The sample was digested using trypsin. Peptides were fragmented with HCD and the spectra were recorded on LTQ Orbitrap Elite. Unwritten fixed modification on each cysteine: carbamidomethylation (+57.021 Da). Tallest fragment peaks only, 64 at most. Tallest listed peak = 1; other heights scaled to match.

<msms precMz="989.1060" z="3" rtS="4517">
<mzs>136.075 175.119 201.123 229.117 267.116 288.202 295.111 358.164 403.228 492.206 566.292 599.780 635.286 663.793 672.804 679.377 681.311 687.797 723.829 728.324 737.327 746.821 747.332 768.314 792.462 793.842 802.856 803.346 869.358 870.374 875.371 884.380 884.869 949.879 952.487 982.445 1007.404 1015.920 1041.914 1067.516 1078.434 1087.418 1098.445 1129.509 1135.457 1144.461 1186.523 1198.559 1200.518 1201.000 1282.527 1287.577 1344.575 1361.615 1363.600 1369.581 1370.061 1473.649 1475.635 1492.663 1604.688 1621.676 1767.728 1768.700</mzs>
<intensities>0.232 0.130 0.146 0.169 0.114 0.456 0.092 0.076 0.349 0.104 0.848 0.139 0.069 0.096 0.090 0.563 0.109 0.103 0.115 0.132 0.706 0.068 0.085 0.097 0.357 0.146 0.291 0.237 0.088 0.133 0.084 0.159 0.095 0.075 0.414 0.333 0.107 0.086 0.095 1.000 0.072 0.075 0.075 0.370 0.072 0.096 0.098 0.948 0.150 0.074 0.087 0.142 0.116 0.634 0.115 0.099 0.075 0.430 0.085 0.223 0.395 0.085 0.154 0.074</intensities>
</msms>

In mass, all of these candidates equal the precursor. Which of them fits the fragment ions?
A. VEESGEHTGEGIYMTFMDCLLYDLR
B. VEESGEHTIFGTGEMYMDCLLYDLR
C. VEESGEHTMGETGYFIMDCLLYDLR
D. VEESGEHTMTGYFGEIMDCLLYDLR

It's B: VEESGEHTIFGTGEMYMDCLLYDLR.

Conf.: high, 99%
Labelled peaks:
175.119  y1
288.202  y2
403.228  y3
566.292  y4
679.377  y5
792.462  y6
952.487  y7
1067.516  y8
1198.559  y9
599.780  y9++
1361.615  y10
681.311  y10++
1492.663  y11
746.821  y11++
1621.676  y12
229.117  b2
358.164  b3
768.314  b7
869.358  b8
982.445  b9
1129.509  b10
1186.523  b11
1287.577  b12
672.804  b13++
1473.649  b14
737.327  b14++
1604.688  b15
802.856  b15++
1767.728  b16
884.380  b16++
1007.404  b18++
1087.418  b19++
1200.518  b21++
1344.575  y10-NH3
1475.635  y11-NH3
635.286  b12-H2O++
663.793  b13-H2O++
728.324  b14-H2O++
793.842  b15-H2O++
875.371  b16-H2O++
1078.434  b19-H2O++
201.123  a2
267.116  int MY-CO
295.111  int MY
136.075  imm. Y